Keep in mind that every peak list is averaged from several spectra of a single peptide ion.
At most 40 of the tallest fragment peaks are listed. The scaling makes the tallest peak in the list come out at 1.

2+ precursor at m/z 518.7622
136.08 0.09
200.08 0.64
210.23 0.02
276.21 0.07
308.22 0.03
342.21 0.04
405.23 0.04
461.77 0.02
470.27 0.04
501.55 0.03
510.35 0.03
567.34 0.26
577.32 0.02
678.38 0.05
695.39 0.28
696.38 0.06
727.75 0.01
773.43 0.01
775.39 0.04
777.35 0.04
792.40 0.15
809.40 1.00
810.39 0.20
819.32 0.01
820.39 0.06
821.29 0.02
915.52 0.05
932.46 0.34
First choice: NLNQYQTR
Certainty: high
Not ruled out: none
PTMs: none
Theoretical neutral mass: 1035.5098 Da
Explained intensity: 81%
Bond coverage: 4 of 7
From protein: Outer-membrane lipoprotein LolB (lolB, P61320)
What each peak is:
136.08 0.09 "imm(Y)"
200.08 0.64 "a2"
210.23 0.02 "b2-H2O"
276.21 0.07 "y2"
308.22 0.03 "none"
342.21 0.04 "b3"
405.23 0.04 "y6^2+"
461.77 0.02 "none"
470.27 0.04 "b4"
501.55 0.03 "none"
510.35 0.03 "none"
567.34 0.26 "y4"
577.32 0.02 "none"
678.38 0.05 "y5-NH3"
695.39 0.28 "y5"
696.38 0.06 "y5 M+1"
727.75 0.01 "none"
773.43 0.01 "none"
775.39 0.04 "none"
777.35 0.04 "none"
792.40 0.15 "y6-NH3"
809.40 1.00 "y6"
810.39 0.20 "y6 M+1"
819.32 0.01 "none"
820.39 0.06 "none"
821.29 0.02 "none"
915.52 0.05 "none"
932.46 0.34 "none"

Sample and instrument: This one is from Escherichia coli. Fragmentation used: HCD. MS2 resolution: low (0.5 m/z tolerance).